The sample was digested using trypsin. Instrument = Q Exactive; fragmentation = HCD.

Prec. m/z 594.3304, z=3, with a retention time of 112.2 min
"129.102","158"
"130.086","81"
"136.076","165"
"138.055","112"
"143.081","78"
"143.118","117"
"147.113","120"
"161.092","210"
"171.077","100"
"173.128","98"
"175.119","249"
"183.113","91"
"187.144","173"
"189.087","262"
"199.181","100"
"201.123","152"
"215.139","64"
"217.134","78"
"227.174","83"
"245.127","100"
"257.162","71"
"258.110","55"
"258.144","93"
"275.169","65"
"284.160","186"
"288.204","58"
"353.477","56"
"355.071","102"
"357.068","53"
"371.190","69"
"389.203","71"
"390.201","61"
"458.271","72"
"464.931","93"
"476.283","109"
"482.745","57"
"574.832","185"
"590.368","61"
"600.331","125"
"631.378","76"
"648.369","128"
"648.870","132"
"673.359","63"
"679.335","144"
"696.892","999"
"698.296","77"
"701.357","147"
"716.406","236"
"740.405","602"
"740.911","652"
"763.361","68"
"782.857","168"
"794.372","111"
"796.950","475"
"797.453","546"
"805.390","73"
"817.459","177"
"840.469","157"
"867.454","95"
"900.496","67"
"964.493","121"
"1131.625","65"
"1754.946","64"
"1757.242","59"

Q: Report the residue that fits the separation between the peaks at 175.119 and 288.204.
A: The spacing of 113.085 matches leucine or isoleucine (L/I), whose residue mass is 113.084.

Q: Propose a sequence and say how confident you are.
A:
1. TSLSPFYLRPPSFLR (confidence 99%)

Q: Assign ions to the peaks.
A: [(175.119, "y1 +R"), (288.204, "y2 +L"), (716.406, "y6"), (574.832, "y9++ +YLR"), (648.369, "y10++ +F"), (696.892, "y11++ +P"), (740.405, "y12++ +S"), (796.950, "y13++ +L"), (840.469, "y14++ +S"), (189.087, "b2 +TS"), (389.203, "b4 +LS"), (1131.625, "y9-NH3"), (171.077, "b2-H2O"), (284.160, "b3-H2O"), (371.190, "b4-H2O"), (161.092, "a2"), (173.128, "int SL-CO"), (183.113, "int SL-H2O"), (201.123, "int SL"), (217.134, "int PF-CO"), (245.127, "int PF"), (136.076, "Y immonium"), (648.870, "y10++ isotope"), (740.911, "y12++ isotope"), (797.453, "y13++ isotope")]

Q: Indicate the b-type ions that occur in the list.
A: b2 and b4.